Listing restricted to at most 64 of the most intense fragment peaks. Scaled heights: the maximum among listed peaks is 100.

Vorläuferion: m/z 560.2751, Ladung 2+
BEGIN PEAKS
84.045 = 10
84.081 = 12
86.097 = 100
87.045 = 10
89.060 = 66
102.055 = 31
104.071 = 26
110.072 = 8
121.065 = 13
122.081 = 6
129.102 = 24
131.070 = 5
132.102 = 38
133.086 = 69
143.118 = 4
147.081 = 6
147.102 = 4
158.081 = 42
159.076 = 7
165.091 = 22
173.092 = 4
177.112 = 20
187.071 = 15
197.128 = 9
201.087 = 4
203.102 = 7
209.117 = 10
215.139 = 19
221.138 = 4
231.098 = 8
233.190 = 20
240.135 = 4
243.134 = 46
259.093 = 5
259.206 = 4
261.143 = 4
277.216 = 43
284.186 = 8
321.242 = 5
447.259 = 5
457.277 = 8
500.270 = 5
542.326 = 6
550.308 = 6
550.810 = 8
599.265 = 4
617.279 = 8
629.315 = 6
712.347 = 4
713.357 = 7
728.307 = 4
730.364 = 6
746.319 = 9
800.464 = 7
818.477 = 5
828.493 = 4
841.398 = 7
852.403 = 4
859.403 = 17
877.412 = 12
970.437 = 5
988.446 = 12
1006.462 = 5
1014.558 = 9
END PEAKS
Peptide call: LEKEETEEL (confident, 99%)
Molecular formula: C47H78N10O21
Backbone bonds with an ion: 7 of 8
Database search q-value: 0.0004
Measured neutral mass: 1118.536 Da
Order taken from the database: K3-E4
Fragment ions: y1+ = 132.102, y2+ = 261.143, y7+ = 877.412, y8+ = 1006.462, b2+ = 243.134, b4+ = 500.270, b5+ = 629.315, b6+ = 730.364, b7+ = 859.403, b8+ = 988.446, b6-H2O+ = 712.347, b7-H2O+ = 841.398, b8-H2O+ = 970.437, a2+ = 215.139, Imm-E-H2O = 84.045, Imm-K-NH3 = 84.081, Imm-L/I = 86.097, Imm-E = 102.055

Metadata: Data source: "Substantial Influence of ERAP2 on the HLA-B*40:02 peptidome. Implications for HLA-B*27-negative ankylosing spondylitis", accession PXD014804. Source species: Homo sapiens. Recorded for this sample: strain: HMy2.C1R transfected with HLA-B*40:02; material: B lymphoblastoid cells; extract: HLA class I-bound peptides (W6/32 immunoaffinity, acid elution). No enzymatic digestion preceded the measurement of these peptides. Instrument and fragmentation method: Q Exactive, HCD.